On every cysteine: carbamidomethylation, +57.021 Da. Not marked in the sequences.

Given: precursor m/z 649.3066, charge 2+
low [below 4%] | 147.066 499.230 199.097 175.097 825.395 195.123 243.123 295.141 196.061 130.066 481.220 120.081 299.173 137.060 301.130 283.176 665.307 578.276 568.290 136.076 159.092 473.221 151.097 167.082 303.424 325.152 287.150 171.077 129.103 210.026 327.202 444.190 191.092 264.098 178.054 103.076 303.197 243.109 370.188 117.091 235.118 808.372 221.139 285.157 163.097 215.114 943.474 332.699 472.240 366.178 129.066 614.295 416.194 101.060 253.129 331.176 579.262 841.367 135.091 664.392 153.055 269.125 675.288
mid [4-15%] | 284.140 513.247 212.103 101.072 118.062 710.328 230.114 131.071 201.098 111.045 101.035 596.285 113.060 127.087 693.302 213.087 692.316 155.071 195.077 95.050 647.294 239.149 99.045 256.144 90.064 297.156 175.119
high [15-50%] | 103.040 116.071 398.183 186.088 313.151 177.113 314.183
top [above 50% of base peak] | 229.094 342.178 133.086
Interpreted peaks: 101.035 [b1], 101.072 [imm Q], 116.071 [y1], 159.092 [imm W], 201.098 [a2], 212.103 [y2-H2O], 213.087 [y2-NH3], 229.094 [b2], 230.114 [y2], 295.141 [int. PNT-H2O], 313.151 [int. PNT], 314.183 [a3], 325.152 [b3-NH3], 342.178 [b3], 398.183 [y3-H2O], 416.194 [y3], 444.190 [int. MPNT], 473.221 [b4], 499.230 [int. NTPW], 513.247 [y4], 596.285 [y5-H2O], 614.295 [y5], 710.328 [y6-H2O], 808.372 [y7-NH3], 825.395 [y7]
Leading candidate: (carb)-GQLMPNTPWNP - fairly high, 90%
Molecular formula: C57H84N16O17S | Error: +5.0 ppm | Explained intensity: 49% | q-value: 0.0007 | Protein: Copper-containing nitrite reductase (nirK, A0A0S4KZR4) | Organism: Candidatus Nitrospira | Measured neutral mass: 1296.599 Da

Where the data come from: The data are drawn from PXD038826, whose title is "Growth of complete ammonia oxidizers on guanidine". Source species: Candidatus Nitrospira inopinata. Cells lysed in urea/thiourea, reduced with DTT, alkylated with iodoacetamide, trypsin digested, desalted on C18 ZipTips; nanoLC-MS on Q Exactive HF, Orbitrap MS 350-1550 m/z at 120,000 resolution. Digestion of the proteins employed trypsin. The mass spectrometer used was Q Exactive HF, with HCD as the fragmentation method.